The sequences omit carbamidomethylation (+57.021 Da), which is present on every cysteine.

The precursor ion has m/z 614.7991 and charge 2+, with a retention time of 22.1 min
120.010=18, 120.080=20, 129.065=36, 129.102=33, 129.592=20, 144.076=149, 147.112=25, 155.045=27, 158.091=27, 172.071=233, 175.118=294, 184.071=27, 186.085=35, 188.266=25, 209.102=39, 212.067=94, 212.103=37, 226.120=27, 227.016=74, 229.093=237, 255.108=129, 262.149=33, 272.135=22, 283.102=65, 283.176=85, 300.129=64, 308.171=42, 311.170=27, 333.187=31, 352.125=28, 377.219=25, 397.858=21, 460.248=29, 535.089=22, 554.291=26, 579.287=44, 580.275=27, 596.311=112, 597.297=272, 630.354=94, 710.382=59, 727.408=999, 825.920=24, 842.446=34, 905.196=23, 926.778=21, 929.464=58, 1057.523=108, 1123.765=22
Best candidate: [Carbamyl]-QGASDPPTVASR
Posterior probability: 85%
Error: -0.6 ppm; Explained intensity: 65%; Backbone bonds with an ion: 8 of 11; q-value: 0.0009; Protein match: Ladinin-1 (LAD1, O00515); Residues: 324-335
Ion assignments: {"int GA": 129.065, "a1": 144.076, "y1-NH3": 158.091, "b1": 172.071, "y1": 175.118, "b2-NH3": 212.067, "b2": 229.093, "y2": 262.149, "a3": 272.135, "b3-NH3": 283.102, "b3": 300.129, "y3": 333.187, "y6": 630.354, "y7-NH3": 710.382, "y7": 727.408, "y9": 929.464, "y11": 1057.523}

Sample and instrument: The sample under study is from Homo sapiens. Conditions of this sample: strain: HepG2-NTCP-K7; material: cell extract; time: 5 min; extract: streptavidin bead pull-down, urea elution. The digesting enzyme was trypsin. MS2 spectra: HCD, acquired on Orbitrap Exploris 480.